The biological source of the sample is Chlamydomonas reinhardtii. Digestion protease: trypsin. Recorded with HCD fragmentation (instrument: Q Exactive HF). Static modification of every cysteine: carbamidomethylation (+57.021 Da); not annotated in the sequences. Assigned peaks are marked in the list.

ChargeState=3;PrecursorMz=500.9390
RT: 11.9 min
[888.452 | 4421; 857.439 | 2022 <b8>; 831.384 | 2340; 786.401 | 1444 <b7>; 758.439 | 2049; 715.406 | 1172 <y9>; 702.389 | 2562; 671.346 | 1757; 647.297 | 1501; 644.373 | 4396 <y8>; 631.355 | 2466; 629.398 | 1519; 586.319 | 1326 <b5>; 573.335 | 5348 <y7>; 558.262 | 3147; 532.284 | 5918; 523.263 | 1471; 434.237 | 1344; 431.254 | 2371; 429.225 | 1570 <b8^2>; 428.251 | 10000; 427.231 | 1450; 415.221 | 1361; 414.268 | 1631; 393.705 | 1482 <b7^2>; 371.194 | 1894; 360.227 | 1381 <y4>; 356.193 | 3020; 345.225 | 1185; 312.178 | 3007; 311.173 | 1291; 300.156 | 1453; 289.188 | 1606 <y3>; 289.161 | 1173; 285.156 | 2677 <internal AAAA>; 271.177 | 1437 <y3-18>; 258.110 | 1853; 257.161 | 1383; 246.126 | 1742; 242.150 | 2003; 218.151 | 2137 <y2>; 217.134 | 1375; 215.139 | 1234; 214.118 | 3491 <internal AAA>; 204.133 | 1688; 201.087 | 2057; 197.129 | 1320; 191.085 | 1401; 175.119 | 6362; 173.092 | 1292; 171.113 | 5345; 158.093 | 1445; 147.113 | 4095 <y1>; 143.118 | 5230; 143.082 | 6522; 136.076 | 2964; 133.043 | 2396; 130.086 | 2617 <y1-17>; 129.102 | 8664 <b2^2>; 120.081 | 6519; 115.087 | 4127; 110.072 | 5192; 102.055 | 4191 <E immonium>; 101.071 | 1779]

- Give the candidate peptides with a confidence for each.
  1) KKAEEEAAAAAAAAAK (almost certain)

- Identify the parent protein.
  Uncharacterized protein (CHLRE_11g482001v5, A0A2K3D8S7), residues 108 to 123.